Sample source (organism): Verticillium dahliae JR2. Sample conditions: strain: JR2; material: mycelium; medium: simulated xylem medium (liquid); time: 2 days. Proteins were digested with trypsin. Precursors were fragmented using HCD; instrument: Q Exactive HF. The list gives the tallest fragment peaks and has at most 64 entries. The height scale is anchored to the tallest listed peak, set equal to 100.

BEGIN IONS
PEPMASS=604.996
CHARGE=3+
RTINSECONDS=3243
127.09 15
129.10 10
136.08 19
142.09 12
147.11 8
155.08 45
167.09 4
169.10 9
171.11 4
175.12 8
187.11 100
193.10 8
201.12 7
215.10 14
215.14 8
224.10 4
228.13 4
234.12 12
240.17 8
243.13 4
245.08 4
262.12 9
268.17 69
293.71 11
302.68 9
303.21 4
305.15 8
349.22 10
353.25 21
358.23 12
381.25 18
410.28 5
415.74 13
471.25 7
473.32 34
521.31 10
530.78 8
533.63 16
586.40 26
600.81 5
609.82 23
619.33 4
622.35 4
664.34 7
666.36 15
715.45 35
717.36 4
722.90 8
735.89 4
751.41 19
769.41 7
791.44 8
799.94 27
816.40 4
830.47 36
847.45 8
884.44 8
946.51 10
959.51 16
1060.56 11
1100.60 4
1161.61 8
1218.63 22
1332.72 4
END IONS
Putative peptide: DVPGLLGTTEN[Deamidated]ELGIRK (very strong)
PTMs: deamidation on N11
Formula: C78H133N21O28
Calculated monoisotopic mass: 1811.9629 Da
Explained intensity: 74%
Bonds covered: 14 of 16
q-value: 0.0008
Measured neutral mass: 1811.966 Da
Order not fixed by the main ion series: D1-V2, G14-I15
Peaks accounted for: internal PG-CO 127.09; y1-H2O 129.10; y1 147.11; internal PG 155.08; internal GL 171.11; a2 187.11; b2 215.10; internal EL-CO 215.14; internal EL 243.13; internal EN[Deamidated] 245.08; internal PGL 268.17; y5²⁺ 293.71; y2 303.21; y6-H2O²⁺ 349.22; y6²⁺ 358.23; internal PGLL 381.25; y7²⁺ 415.74; y8-H2O²⁺ 471.25; y4 473.32; y9²⁺ 530.78; y15³⁺ 533.63; y5 586.40; y11-H2O²⁺ 600.81; y11²⁺ 609.82; y12²⁺ 666.36; y6 715.45; y13²⁺ 722.90; y14²⁺ 751.41; y15²⁺ 799.94; y7 830.47; y8 959.51; y9 1060.56; y10 1161.61; y11 1218.63